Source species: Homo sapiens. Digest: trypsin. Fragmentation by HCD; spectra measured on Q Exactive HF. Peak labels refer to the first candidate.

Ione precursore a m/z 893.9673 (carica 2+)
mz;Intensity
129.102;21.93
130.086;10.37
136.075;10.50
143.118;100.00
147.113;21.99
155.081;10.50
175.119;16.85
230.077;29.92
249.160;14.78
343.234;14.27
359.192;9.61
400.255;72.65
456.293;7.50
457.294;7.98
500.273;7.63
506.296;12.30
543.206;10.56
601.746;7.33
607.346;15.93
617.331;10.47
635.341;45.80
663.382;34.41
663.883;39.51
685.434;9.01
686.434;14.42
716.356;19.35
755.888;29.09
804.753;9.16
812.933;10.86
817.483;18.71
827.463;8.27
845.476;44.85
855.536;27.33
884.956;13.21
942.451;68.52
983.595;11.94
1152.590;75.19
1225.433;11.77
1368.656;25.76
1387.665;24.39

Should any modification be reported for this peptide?
Modified: yes (methylation on K3).

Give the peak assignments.
y1 +K: 147.113
y3 +PV: 343.234
y4 +G: 400.255
y7 +SND: 716.356
y9 +PE: 942.451
y11 +PI: 1152.590
y13 +SE: 1368.656
y14 2+ +K(+14.02): 755.888
b4: 506.296
b5 +E: 635.341
b7 +PI: 845.476
b12: 1387.665
y1-H2O: 129.102
y1-NH3: 130.086
b5-H2O: 617.331
b7-H2O: 827.463
a2: 249.160
a5: 607.346
a7: 817.483
precursor-H2O 2+: 884.956
int(GP): 155.081
int(ND): 230.077
int(K(+14.02)SE): 359.192
int(PESND): 543.206
imm. Y: 136.075

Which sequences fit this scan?
YLK(+14.02)SEPIPESNDGPVK (0.90)

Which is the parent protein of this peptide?
Protein disulfide-isomerase A3 (PDIA3, P30101), residues 364 to 379.

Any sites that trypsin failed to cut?
There are none.